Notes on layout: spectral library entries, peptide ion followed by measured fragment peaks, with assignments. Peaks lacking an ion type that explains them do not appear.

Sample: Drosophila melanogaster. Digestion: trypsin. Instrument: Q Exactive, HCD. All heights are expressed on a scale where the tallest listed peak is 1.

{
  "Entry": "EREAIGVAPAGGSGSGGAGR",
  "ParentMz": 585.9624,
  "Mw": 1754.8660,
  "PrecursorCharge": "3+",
  "x": [101.071, 102.055, 112.087, 115.050, 129.066, 129.102, 141.102, 145.061, 157.097, 158.092, 169.097, 175.119, 184.071, 186.087, 202.082, 215.113, 226.118, 228.134, 232.140, 240.135, 269.124, 283.140, 286.151, 297.155, 315.649, 360.196, 378.206, 415.192, 417.221, 456.715, 465.722, 469.203, 486.233, 501.241, 504.252, 561.273, 599.312, 630.296, 638.323, 639.315, 648.304, 656.335, 705.326, 727.409, 737.387, 744.335, 745.322, 755.403, 762.347, 798.446, 808.423, 815.379, 826.440, 833.384, 912.422, 930.436, 994.521, 1001.474],
  "relInt": [0.063, 0.046, 0.041, 0.044, 0.057, 0.155, 0.447, 0.055, 0.041, 0.078, 0.401, 0.161, 0.043, 0.044, 0.106, 0.039, 0.227, 0.034, 0.192, 0.048, 0.037, 0.074, 0.039, 0.051, 0.035, 0.068, 0.056, 0.032, 0.167, 0.075, 0.646, 0.033, 0.053, 0.070, 0.176, 0.339, 0.055, 0.034, 0.033, 0.038, 0.187, 0.555, 0.307, 0.349, 0.032, 0.084, 0.048, 0.635, 1.000, 0.614, 0.031, 0.074, 0.979, 0.695, 0.065, 0.546, 0.036, 0.059],
  "label": ["int. AG-28", "a1", "Imm-R-17", "int. GG", "int. AG", "int. GV-28", "int. AP-28", "int. GS", "int. GV", "y1-17", "int. AP", "y1", "int. GGS-18", "int. AGG", "int. GGS", "y2-17", "int. PAG", "int. GVA", "y2", "int. APA", "b2-17", "int. PAGG", "b2", "int. APAG", "y8-18^2", "y4", "b7^2", "b3", "y5", "y12-18^2", "y12^2", "b4-17", "b4", "y13^2", "y6", "y7", "b5", "y8-18", "b6-18", "b6-17", "y8", "b6", "y9", "a7", "b7-18", "y10-18", "y10-17", "b7", "y10", "a8", "b8-18", "y11-18", "b8", "y11", "y12-18", "y12", "b10", "y13"]
}
P(correct): 0.99

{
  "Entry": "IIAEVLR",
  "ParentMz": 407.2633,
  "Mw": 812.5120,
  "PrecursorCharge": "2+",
  "x": [102.055, 112.087, 158.092, 175.119, 199.180, 227.175, 271.176, 288.202, 300.154, 314.170, 370.246, 387.271, 413.239, 516.313, 570.327, 587.349, 700.429],
  "relInt": [0.027, 0.042, 0.084, 0.382, 0.609, 0.109, 0.121, 0.071, 0.107, 0.022, 0.039, 0.184, 0.025, 0.107, 0.032, 1.000, 0.265],
  "label": ["Imm-E", "Imm-R-17", "y1-17", "y1", "a2", "b2", "y2-17", "y2", "int. AEV", "int. IAE", "y3-17", "y3", "int. IAEV", "y4", "y5-17", "y5", "y6"]
}
P(correct): 0.99